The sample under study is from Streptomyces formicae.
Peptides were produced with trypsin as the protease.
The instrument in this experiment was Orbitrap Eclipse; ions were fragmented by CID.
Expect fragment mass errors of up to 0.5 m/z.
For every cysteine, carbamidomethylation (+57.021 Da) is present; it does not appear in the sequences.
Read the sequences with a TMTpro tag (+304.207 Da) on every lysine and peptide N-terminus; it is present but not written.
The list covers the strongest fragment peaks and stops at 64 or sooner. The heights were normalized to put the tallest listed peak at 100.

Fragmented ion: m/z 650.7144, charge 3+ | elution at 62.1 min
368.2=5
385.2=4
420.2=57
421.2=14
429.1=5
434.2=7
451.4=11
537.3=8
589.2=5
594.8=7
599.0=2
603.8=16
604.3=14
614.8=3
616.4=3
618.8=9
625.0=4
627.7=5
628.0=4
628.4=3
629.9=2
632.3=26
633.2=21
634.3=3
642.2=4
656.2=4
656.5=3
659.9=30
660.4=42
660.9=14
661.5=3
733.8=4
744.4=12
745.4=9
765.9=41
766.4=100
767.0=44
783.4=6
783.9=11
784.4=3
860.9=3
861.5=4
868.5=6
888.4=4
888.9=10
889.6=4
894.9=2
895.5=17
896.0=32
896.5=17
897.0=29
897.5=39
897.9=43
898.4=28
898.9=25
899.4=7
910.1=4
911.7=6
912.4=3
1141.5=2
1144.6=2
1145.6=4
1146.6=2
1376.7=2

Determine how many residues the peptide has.
12 residues in total.

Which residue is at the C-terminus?
That is arginine (R).

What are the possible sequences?
DPDAAKPYVPLR
Confidence: high, 99%
Runners-up: nothing close

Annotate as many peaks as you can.
y3 (385.2); y6 (744.4); y9++ (660.4); y11++ (766.4); b1 (420.2); b3 (632.3); b6++ (603.8); b9++ (783.9); b11++ (888.9); y3-NH3 (368.2); b1 iso1 (421.2)

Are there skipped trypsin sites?
No site was missed.